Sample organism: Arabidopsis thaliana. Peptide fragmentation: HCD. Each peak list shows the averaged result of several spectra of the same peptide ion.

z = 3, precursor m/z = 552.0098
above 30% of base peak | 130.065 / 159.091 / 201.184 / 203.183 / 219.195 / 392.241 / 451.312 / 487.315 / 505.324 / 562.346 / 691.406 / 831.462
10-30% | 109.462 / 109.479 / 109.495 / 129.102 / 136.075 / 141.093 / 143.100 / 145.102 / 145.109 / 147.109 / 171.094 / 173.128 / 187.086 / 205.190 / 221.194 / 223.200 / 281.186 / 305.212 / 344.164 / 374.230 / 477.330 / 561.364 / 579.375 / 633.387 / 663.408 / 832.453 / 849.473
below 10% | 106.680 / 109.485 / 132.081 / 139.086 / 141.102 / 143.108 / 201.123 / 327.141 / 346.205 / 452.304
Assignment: [+304.2054]-SLWASLIQK[+304.2054] (very strong)
Modified residues: an iTRAQ 8-plex tag on the N-terminus and an iTRAQ 8-plex tag on K9
Chemical formula: C63[13C]14H128N18[15N]2O19
Calculated mass: 1653.0075 Da
From protein: Ribonuclease J (RNJ, Q84W56)
Position in protein: 871-879
Residues the ladder does not order: A4-S5
Explained peaks: immonium W 159.091; b2 505.324; y1 451.312; b1 392.241; b5-18 831.462; b3 691.406; y2-17 562.346; b2-18 487.315; a2 477.330; a3 663.408; b5 849.473; y2 579.375; b5-18 M+1 832.453; int(SL-28) 173.128; cleaved tag 305.212; y2-18 561.364; int(SL) 201.123